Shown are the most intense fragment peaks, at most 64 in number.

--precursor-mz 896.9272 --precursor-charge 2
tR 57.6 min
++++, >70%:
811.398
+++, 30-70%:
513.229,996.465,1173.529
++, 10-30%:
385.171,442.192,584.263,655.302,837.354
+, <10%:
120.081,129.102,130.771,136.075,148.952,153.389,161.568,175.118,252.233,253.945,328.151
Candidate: [+27.9949]-VAEGGAAAAAANPGEFSFK [40%]
Fragment assignments: {"811.40": "y7", "996.47": "y9 +AN", "328.15": "b3 +[+27.9949]-VAE", "385.17": "b4 +G", "442.19": "b5 +G", "513.23": "b6 +A", "584.26": "b7 +A", "655.30": "b8 +A", "129.10": "y1-H2O", "120.08": "immonium F"}

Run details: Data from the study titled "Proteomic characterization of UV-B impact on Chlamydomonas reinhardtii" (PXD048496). organism=Chlamydomonas reinhardtii. Sample details: material: cells, membrane-enriched pellet; treatment: UV-B; time: 16 h; medium: High Salt Medium. Cleavage enzyme: trypsin. Instrument of acquisition: Q Exactive HF.